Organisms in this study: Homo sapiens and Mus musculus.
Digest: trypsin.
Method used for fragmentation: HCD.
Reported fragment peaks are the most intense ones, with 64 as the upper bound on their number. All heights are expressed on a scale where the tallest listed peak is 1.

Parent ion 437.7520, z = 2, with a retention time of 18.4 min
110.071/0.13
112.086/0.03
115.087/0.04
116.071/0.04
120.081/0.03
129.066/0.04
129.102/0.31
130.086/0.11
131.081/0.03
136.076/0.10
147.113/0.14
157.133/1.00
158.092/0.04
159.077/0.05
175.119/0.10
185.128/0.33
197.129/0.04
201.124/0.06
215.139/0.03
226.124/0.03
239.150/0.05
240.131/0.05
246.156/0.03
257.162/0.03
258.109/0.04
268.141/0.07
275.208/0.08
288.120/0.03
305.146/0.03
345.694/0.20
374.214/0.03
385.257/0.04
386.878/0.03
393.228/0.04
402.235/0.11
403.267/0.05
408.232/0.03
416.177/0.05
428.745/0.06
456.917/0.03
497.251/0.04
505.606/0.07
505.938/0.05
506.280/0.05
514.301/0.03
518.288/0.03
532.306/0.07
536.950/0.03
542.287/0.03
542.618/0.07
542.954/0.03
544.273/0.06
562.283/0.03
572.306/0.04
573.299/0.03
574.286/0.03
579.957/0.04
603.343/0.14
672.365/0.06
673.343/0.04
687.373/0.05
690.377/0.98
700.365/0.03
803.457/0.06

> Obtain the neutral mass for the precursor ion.
873.489 Da, from (m/z − 1.00728) × 2.

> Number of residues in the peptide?
Number of residues: 8.

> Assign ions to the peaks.
m/z 147.113: y1 +K
m/z 275.208: y2 +K
m/z 403.267: y3 +Q
m/z 532.306: y4 +E
m/z 603.343: y5 +A
m/z 690.377: y6 +S
m/z 345.694: y6^2+
m/z 803.457: y7 +L
m/z 402.235: y7^2+
m/z 185.128: b2 +AL
m/z 129.102: y1-18
m/z 130.086: y1-17
m/z 385.257: y3-18
m/z 514.301: y4-18
m/z 672.365: y6-18
m/z 673.343: y6-17
m/z 393.228: y7-18^2+
m/z 157.133: a2
m/z 428.745: p-18^2+
m/z 131.081: int SA-28
m/z 159.077: int SA
m/z 201.124: int LS
m/z 257.162: int QK
m/z 258.109: int EQ
m/z 288.120: int SAE
m/z 416.177: int SAEQ

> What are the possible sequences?
  ALSAEQKK | very high